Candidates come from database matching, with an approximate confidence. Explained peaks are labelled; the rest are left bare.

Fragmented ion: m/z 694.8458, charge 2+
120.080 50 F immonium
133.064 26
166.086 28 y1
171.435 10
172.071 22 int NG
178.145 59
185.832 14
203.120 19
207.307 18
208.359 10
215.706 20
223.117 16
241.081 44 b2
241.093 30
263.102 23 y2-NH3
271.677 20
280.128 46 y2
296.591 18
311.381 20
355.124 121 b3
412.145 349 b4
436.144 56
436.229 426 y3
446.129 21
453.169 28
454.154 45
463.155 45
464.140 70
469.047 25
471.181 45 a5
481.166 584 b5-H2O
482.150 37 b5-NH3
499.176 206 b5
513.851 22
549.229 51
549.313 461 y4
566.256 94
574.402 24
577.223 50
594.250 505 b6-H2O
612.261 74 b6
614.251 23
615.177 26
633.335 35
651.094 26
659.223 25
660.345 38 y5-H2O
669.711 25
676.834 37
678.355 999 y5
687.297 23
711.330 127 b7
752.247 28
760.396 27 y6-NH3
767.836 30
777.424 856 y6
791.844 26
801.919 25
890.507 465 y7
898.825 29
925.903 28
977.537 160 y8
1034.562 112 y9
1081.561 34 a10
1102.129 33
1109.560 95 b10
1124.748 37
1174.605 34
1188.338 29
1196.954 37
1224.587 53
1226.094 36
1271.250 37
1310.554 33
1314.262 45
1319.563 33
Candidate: [-17.0265]-QENGSLVEIRNF (99%)
Chemical formula: C60H93N17O21 | Theoretical neutral mass: 1387.6732 Da | Precursor mass error: +2.8 ppm | Share of listed intensity explained: 79% | Bond coverage: 10 of 11 | From protein: Large ribosomal subunit protein uL6 (RPL9, P32969) | Location: 106-117 | Protein's organism: Homo sapiens | Order taken from the database: Q1-E2

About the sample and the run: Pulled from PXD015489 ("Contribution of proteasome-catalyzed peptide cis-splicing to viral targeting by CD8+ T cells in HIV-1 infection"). The analysed material came from Homo sapiens. Cells lysed, HLA-I complexes immunoprecipitated with W6/32, peptides acid-eluted, RP-HPLC fractionated (odd/even pools without beta2-microglobulin), label-free LC-MS/MS on Orbitrap Fusion Lumos with de novo sequencing. Sample conditions: strain: C8166; material: T cell line cells; treatment: HIV-1 IIIB infection; extract: HLA class I-bound peptides (W6/32 immunoprecipitation). The peptides were measured without protease digestion. MS used: Orbitrap Fusion Lumos.